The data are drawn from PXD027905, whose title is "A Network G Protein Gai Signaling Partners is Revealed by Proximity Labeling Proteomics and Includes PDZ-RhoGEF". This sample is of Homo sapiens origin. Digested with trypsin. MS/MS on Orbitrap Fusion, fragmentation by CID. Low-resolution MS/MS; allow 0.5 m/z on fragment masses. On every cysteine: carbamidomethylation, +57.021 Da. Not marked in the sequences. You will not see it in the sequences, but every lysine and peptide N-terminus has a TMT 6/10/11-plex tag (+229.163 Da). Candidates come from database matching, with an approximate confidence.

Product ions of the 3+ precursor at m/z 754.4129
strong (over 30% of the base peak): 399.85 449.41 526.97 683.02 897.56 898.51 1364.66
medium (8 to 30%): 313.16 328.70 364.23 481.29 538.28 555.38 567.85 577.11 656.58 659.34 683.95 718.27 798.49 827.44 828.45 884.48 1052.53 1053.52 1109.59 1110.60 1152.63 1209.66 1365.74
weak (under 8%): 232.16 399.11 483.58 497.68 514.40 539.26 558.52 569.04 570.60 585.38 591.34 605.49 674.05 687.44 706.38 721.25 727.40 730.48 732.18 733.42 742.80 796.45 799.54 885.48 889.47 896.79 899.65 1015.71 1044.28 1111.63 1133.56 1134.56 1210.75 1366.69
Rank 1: AAAAAAAAVPSAGPAGPAPTSAAGR
Estimated confidence: 99%
Other contenders: n/a
Mods: only the fixed ones
Molecular formula: C94[13C]4H162N29[15N]O31
Monoisotopic mass: 2260.2127 Da
Error: +1.9 ppm
Backbone bonds with an ion: 14 of 24
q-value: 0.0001
From protein: Insulin receptor substrate 2 (IRS2, Q9Y4H2)
Neutral mass: 2260.217 Da
Residues whose order the peaks leave open: A1-A4, P10-A12, P14-A15, P19-A23
Ion assignments: 232.16 = y2, 328.70 = b6^2, 364.23 = b7^2, 399.85 = b8^2, 449.41 = b9^2, 514.40 = b4, 526.97 = y12^2, 555.38 = y13^2, 567.85 = b12-H2O^2, 577.11 = b12^2, 585.38 = b5, 605.49 = b13^2, 659.34 = y7, 674.05 = y16-H2O^2, 683.02 = y16^2, 718.27 = b16^2, 727.40 = b7, 730.48 = y8, 798.49 = b8, 799.54 = b8 13C, 827.44 = y9, 828.45 = y9 13C, 884.48 = y10, 885.48 = y10 13C, 897.56 = b9, 898.51 = b9 13C, 1015.71 = b23^2, 1044.28 = b24^2, 1052.53 = y12, 1053.52 = y12 13C, 1109.59 = y13, 1110.60 = y13 13C, 1134.56 = b12-H2O, 1152.63 = b12, 1209.66 = b13, 1210.75 = b13 13C, 1364.66 = y16, 1365.74 = y16 13C